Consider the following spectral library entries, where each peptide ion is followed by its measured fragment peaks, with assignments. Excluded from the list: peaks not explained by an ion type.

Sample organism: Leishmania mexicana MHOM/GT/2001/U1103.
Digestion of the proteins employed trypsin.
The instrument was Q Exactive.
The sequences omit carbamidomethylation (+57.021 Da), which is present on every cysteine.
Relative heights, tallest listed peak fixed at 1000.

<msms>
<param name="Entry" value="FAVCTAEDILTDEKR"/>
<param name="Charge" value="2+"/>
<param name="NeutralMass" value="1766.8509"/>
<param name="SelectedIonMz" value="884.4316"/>
<mz_array>133.043 175.119 191.118 219.113 260.107 262.087 303.215 315.113 318.181 333.122 432.257 547.286 648.333 761.420 874.501 989.528 1100.558 1118.567 1189.607 1273.621 1290.656 1433.667 1450.688 1549.754</mz_array>
<intensity_array>114 360 364 1000 88 50 250 51 161 41 331 76 313 496 512 447 23 542 656 19 717 75 578 81</intensity_array>
<assignment>"imm(C(cam))" "y1" "a2" "b2" "int VC" "int CT" "y2" "int CTA-H2O" "b3" "int CTA" "y3" "y4" "y5" "y6" "y7" "y8" "y9-H2O" "y9" "y10" "y11-NH3" "y11" "y12-NH3" "y12" "y13"</assignment>
</msms>
Match probability: 0.99